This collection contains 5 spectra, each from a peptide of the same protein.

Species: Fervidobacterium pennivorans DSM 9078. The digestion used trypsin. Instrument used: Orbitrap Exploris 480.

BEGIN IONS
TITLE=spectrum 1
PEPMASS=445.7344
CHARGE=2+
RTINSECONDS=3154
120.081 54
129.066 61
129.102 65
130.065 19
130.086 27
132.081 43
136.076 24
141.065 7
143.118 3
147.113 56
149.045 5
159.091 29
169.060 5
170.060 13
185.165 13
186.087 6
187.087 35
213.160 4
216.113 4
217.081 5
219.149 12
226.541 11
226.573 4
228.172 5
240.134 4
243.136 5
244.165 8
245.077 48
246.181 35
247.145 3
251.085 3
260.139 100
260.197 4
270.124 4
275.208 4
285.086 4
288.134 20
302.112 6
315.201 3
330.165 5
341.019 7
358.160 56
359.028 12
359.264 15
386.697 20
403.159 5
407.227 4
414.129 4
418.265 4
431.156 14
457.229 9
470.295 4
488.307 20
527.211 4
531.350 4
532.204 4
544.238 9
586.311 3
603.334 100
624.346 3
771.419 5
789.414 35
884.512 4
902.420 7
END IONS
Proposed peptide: TWDELVK (firm)
Ion assignments: y1-H2O = 129.102; y1-NH3 = 130.086; y1 = 147.113; W immonium = 159.091; int LV-CO = 185.165; int LV = 213.160; int DE-CO = 217.081; y2-H2O = 228.172; int EL = 243.136; int DE = 245.077; y2 = 246.181; a2 = 260.139; b2-H2O = 270.124; b2 = 288.134; int WD = 302.112; int DEL = 358.160; y3 = 359.264; y6-NH3 2+ = 386.697; b3 = 403.159; int WDE = 431.156; int DELV = 457.229; y4-H2O = 470.295; y4 = 488.307; b4 = 532.204; int WDEL = 544.238; y5-NH3 = 586.311; y5 = 603.334; y6 = 789.414

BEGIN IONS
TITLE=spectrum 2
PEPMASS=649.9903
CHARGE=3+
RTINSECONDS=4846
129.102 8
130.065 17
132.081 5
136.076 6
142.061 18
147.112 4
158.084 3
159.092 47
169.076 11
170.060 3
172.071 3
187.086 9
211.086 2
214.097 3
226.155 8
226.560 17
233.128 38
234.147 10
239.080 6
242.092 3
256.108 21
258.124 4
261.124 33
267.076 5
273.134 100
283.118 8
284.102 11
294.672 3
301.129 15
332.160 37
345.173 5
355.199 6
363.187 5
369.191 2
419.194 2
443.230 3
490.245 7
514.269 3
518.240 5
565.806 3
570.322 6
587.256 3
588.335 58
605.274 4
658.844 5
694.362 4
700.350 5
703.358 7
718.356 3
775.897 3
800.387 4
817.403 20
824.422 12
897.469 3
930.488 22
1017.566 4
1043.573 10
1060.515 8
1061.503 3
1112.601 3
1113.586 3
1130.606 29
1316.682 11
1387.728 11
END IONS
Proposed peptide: NWPYAWSLLNDPKESK (firm)
Ion assignments: y1-H2O = 129.102; Y immonium = 136.076; y1 = 147.112; W immonium = 159.092; int PK = 226.155; int PY-CO = 233.128; y2 = 234.147; int AW = 258.124; int PY = 261.124; a2 = 273.134; b2-H2O = 283.118; b2-NH3 = 284.102; y5 2+ = 294.672; b2 = 301.129; int PYA = 332.160; y3-H2O = 345.173; int PKE = 355.199; y3 = 363.187; int WPYA = 518.240; y10 2+ = 565.806; y5-H2O = 570.322; y5 = 588.335; int PYAWS = 605.274; y11 2+ = 658.844; y12 2+ = 694.362; y6 = 703.358; int PYAWSL = 718.356; y13 2+ = 775.897; y7-NH3 = 800.387; y7 = 817.403; y14 2+ = 824.422; y8 = 930.488; y9 = 1043.573; y10-H2O = 1112.601; y10-NH3 = 1113.586; y10 = 1130.606; y11 = 1316.682; y12 = 1387.728

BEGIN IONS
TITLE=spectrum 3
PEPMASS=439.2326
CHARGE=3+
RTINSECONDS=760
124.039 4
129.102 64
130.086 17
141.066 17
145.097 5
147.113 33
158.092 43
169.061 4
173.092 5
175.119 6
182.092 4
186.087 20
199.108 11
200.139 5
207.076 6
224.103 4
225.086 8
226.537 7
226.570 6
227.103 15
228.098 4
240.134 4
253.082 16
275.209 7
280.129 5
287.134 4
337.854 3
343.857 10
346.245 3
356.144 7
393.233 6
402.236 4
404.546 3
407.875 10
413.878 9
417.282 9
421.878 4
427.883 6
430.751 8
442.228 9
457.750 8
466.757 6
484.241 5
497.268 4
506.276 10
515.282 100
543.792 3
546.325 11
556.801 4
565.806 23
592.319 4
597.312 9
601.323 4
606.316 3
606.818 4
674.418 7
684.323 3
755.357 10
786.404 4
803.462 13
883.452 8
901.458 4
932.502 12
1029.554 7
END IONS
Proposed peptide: NATPEEKEAAKK (firm)
Ion assignments: y1-H2O = 129.102; y1-NH3 = 130.086; int AT-CO = 145.097; y1 = 147.113; a2 = 158.092; b2-NH3 = 169.061; int AT = 173.092; b2 = 186.087; int TP = 199.108; int AK = 200.139; int PE = 227.103; y2 = 275.209; b3 = 287.134; y9 3+ = 343.857; y3 = 346.245; int PEE = 356.144; y7-H2O 2+ = 393.233; y7 2+ = 402.236; y4 = 417.282; y8-H2O 2+ = 457.750; y8 2+ = 466.757; int PEEK = 484.241; y9-H2O 2+ = 506.276; y9 2+ = 515.282; y5 = 546.325; y10-H2O 2+ = 556.801; y10 2+ = 565.806; y11-H2O 2+ = 592.319; y11 2+ = 601.323; y6 = 674.418; int PEEKEA = 684.323; y7 = 803.462; y8 = 932.502; y9 = 1029.554

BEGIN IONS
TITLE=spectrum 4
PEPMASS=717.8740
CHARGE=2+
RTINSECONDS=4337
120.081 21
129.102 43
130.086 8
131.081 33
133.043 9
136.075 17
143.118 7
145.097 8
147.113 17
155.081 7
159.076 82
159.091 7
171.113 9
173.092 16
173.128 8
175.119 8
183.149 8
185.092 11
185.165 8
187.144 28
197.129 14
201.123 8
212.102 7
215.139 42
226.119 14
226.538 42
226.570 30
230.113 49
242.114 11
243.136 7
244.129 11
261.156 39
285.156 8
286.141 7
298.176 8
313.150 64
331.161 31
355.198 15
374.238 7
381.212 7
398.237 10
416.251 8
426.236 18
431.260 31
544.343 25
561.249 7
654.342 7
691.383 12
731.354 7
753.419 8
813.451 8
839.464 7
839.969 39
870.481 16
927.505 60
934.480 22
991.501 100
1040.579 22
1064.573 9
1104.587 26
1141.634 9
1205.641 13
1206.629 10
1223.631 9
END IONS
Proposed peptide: SAATLGGWM(ox)LGINK (firm)
Ion assignments: y1-H2O = 129.102; y1-NH3 = 130.086; a2 = 131.081; int LG-CO = 143.118; int AT-CO = 145.097; y1 = 147.113; int AT-H2O = 155.081; b2 = 159.076; W immonium = 159.091; int LG = 171.113; int AT = 173.092; int TL-CO = 187.144; int TL-H2O = 197.129; b3-H2O = 212.102; int TL = 215.139; b3 = 230.113; y2-NH3 = 244.129; y2 = 261.156; int GIN = 285.156; b4-H2O = 313.150; b4 = 331.161; y3 = 374.238; int LGIN = 398.237; b5-H2O = 426.236; y4 = 431.260; y5 = 544.343; y6 = 691.383; y8-CH4SO = 870.481; y9-CH4SO = 927.505; y8 = 934.480; y9 = 991.501; y10 = 1104.587; y11-CH4SO = 1141.634; y11 = 1205.641

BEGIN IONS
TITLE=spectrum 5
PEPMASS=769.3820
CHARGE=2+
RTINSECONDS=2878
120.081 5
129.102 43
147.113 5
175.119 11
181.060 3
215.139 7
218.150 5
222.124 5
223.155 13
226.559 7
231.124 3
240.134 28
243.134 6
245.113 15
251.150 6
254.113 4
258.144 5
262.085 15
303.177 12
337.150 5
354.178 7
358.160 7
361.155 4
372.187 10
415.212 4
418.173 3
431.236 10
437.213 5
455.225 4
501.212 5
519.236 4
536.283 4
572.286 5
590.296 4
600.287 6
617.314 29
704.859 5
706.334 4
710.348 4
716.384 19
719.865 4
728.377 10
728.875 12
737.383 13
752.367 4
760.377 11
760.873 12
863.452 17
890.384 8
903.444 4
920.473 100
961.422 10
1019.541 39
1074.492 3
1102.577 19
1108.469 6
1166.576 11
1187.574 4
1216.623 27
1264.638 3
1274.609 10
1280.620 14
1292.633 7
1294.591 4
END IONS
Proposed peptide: EKNM(ox)VGFVWQGAR (firm)
Ion assignments: F immonium = 120.081; y1 = 175.119; b2-H2O = 240.134; b2 = 258.144; int NM(ox) = 262.085; y3 = 303.177; b3-H2O = 354.178; int NM(ox)V = 361.155; b3 = 372.187; int NM(ox)VG = 418.173; y4 = 431.236; b4-CH4SO = 455.225; b4-H2O = 501.212; y5 = 617.314; y12 2+ = 704.859; y6 = 716.384; precursor-CH4SO 2+ = 737.383; precursor-H2O 2+ = 760.377; precursor-NH3 2+ = 760.873; y7 = 863.452; b8-H2O = 903.444; y8 = 920.473; y9 = 1019.541; y10-CH4SO = 1102.577; y10 = 1166.576; y11-CH4SO = 1216.623; b11-H2O = 1274.609; y11 = 1280.620

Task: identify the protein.
Carbohydrate ABC transporter substrate-binding protein, CUT1 family (Ferpe_0504, H9UAU9).

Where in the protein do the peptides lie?
TWDELVK (158-164), EKNMVGFVWQGAR (173-185), NWPYAWSLLNDPKESK (261-276), SAATLGGWMLGINK (294-307), NATPEEKEAAKK (308-319).

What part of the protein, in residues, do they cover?
In residues: 62 of 416, or 15%.